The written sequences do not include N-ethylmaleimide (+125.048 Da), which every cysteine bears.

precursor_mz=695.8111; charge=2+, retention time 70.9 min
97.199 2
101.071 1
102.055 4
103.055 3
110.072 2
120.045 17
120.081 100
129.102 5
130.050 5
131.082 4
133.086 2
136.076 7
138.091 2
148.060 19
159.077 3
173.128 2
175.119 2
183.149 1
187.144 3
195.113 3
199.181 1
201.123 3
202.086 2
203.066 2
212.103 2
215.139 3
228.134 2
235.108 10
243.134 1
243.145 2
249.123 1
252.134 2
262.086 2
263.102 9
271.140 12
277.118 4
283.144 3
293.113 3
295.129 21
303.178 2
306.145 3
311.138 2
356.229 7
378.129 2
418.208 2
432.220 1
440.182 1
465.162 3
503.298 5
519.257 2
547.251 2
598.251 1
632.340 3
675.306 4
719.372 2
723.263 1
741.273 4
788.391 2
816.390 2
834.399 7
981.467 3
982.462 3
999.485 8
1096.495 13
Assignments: 120.081 immonium F | 295.129 y2 | 148.060 y1 | 1096.495 b8 | 235.108 DF-CO internal | 263.102 DF internal | 356.229 b2 | 834.399 b6 | 503.298 b3 | 130.050 y1-H2O | 277.118 y2-H2O | 741.273 y6-H2O | 102.055 immonium E | 465.162 SDFD internal | 632.340 b4 | 981.467 b7 | 719.372 b5 | 816.390 b6-H2O | 519.257 K[+114.0429]FE internal | 203.066 SD internal | 378.129 DFD internal
Best hit: LK[+114.0429]FESDFDFE, secure, 99%
Elemental formula: C64H87N13O22 | Calculated mass: 1389.6089 Da | Mass error: -0.9 ppm | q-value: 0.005 | Order taken from the database: L1-K2

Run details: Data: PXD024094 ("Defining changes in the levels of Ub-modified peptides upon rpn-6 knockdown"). The sample comes from Caenorhabditis elegans. Sample details: material: whole worms; genotype: wild type; time: day 5 of adulthood; extract: diGly (K-ε-GG) peptide enrichment; treatment: rpn-6 RNAi. Protease used: trypsin. The mass spectrometer used was Q Exactive HF, with HCD as the fragmentation method.